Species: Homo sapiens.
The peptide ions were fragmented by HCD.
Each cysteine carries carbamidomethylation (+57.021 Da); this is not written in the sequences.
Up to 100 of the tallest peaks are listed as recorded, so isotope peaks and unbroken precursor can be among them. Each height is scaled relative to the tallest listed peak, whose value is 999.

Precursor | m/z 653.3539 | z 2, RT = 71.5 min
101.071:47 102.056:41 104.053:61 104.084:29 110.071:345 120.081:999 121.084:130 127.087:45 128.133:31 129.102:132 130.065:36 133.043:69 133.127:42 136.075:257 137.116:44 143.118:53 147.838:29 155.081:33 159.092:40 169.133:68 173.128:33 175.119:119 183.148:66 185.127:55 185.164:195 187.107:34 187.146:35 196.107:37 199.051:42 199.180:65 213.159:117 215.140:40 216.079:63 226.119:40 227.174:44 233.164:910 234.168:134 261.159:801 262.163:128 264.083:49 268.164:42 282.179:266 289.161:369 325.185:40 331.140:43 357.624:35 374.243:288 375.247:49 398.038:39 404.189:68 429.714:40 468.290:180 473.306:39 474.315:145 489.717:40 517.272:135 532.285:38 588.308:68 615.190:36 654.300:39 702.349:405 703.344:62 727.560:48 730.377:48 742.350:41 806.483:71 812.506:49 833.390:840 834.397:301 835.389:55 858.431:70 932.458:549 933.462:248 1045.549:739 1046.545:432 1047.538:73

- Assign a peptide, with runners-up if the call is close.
  1. FILVMNALDNR (99%)

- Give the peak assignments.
  175.119  y1
289.161  y2
404.189  y3
517.272  y4
588.308  y5
702.349  y6
833.390  y7
932.458  y8
1045.549  y9
261.159  b2
374.243  b3
473.306  b4
233.164  a2
185.127  internal-AL
185.164  internal-LV-CO
199.180  internal-IL-CO
213.159  internal-LV
227.174  internal-IL
104.053  imm. M
120.081  imm. F
121.084  imm. F 13C
234.168  a2 13C
262.163  b2 13C
375.247  b3 13C
834.397  y7 13C
933.462  y8 13C
1046.545  y9 13C

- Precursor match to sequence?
  Since the calculated m/z is 653.3528, the error works out to +1.6 ppm.

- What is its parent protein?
  SUMO-activating enzyme subunit 2 (UBA2, Q9UBT2), residues 109 to 119.